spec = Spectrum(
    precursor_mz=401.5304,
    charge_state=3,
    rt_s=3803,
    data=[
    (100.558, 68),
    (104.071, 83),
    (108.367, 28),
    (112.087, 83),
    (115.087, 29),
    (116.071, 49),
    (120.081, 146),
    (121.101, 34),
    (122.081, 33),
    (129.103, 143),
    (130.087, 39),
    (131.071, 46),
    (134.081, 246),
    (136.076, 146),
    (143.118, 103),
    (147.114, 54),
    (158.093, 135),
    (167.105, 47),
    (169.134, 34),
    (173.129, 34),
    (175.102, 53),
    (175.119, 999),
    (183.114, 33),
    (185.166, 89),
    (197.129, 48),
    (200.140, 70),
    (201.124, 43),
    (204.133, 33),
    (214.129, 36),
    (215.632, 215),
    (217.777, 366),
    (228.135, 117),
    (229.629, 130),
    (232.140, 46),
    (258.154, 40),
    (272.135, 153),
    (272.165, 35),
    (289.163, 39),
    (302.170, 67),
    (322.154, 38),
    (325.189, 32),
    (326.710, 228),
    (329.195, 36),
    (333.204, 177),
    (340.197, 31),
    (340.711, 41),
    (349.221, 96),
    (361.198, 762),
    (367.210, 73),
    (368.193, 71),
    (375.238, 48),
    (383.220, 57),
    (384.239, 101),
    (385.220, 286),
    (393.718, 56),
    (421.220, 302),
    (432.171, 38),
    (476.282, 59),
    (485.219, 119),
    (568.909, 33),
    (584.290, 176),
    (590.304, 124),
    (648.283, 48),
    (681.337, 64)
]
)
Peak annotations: 175.119 y1 | 361.198 b2 | 421.220 y3-CH4SO | 333.204 a2 | 136.076 immonium Y | 120.081 immonium F | 158.093 y1-NH3 | 229.629 b3²⁺ | 485.219 y3 | 112.087 immonium R-NH3 | 681.337 y5-CH4SO | 648.283 y4 | 322.154 y2 | 214.129 b1
Peptide: [+57.0215]-RFPPYYM[+15.9949]R (highly likely)
Error: -0.7 ppm
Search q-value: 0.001
Protein's organism: Homo sapiens

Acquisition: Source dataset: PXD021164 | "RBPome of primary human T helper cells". The analysed material came from Homo sapiens. Recorded for this sample: material: CD4+ T helper cells (TH0 culture); treatment: UV crosslinking; extract: oligo-dT RNA interactome capture eluate, RNase treated. Protease for the digest: trypsin. The fragmentation method was HCD, and the measurements were made on Q Exactive HF.